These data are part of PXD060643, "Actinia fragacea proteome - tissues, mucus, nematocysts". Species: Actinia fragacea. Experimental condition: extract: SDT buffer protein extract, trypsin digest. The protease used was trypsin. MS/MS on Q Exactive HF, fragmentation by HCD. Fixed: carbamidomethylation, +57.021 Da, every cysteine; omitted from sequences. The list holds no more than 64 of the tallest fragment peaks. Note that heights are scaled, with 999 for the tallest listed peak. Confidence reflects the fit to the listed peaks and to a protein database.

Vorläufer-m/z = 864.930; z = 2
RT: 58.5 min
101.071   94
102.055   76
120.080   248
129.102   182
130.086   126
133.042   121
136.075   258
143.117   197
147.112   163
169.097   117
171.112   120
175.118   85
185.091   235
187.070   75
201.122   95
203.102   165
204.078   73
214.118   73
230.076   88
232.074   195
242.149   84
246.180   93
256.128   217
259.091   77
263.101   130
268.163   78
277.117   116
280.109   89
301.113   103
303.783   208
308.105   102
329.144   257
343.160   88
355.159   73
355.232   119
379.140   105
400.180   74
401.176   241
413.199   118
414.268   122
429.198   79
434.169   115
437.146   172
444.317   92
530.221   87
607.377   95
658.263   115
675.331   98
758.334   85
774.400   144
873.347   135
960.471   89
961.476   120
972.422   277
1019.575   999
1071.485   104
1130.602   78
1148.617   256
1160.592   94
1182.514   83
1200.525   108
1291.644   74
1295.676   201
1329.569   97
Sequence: TTACFEPSLDYVVVK
Confidence: 0.99
Formula: C78H121N17O25S; Theoretical neutral mass: 1727.8440 Da; Intensity explained: 46%; Protein: CAD protein-like isoform X1 (LOC116308028, A0A6P8J8Y9); Precursor neutral mass: 1727.845 Da; Order not shown by the fragments: A3-C4, P7-D10
Peaks accounted for:
m/z 102.055: imm. E
m/z 120.080: imm. F
m/z 129.102: y1-H2O
m/z 130.086: y1-NH3
m/z 133.042: imm. C(cam)
m/z 136.075: imm. Y
m/z 147.112: y1
m/z 185.091: b2-H2O
m/z 203.102: b2
m/z 246.180: y2
m/z 256.128: b3-H2O
m/z 379.140: internal ACF
m/z 413.199: internal PSLD
m/z 434.169: b4
m/z 437.146: internal CFE
m/z 444.317: y4
m/z 607.377: y5
m/z 675.331: internal PSLDYV
m/z 1019.575: y9
m/z 1130.602: y10-H2O
m/z 1148.617: y10
m/z 1295.676: y11